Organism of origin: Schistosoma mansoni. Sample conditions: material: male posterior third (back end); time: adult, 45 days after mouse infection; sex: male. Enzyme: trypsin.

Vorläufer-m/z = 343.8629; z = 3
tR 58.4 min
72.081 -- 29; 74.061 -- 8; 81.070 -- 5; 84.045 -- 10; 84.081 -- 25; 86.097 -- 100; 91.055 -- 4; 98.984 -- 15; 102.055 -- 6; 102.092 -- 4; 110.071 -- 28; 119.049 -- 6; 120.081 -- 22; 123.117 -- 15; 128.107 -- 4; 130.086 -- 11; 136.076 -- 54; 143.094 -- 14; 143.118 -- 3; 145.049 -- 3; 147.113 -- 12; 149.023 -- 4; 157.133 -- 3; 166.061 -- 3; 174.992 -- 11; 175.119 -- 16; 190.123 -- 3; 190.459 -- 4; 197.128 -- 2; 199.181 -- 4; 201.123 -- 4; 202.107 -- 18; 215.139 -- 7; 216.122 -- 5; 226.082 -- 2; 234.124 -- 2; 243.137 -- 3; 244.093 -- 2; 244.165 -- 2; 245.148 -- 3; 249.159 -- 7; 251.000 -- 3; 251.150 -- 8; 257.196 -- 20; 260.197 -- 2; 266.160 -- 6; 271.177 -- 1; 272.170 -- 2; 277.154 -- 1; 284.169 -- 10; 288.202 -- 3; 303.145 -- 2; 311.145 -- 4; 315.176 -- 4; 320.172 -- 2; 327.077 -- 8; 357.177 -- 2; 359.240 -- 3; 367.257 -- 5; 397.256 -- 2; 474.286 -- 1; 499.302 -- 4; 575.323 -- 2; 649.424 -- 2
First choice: YLENLIHK
How sure: 80%
Other possibilities: none
Precursor neutral mass: 1028.567 Da
Matched peaks: [(86.097, "L/I immonium"), (136.076, "Y immonium"), (110.071, "H immonium"), (84.081, "K-NH3 immonium"), (147.113, "y1"), (130.086, "y1-NH3"), (84.045, "E-H2O immonium"), (284.169, "y2"), (74.061, "y1^2"), (249.159, "a2"), (266.160, "y2-H2O"), (102.055, "E immonium"), (357.177, "LEN internal"), (397.256, "y3"), (277.154, "b2")]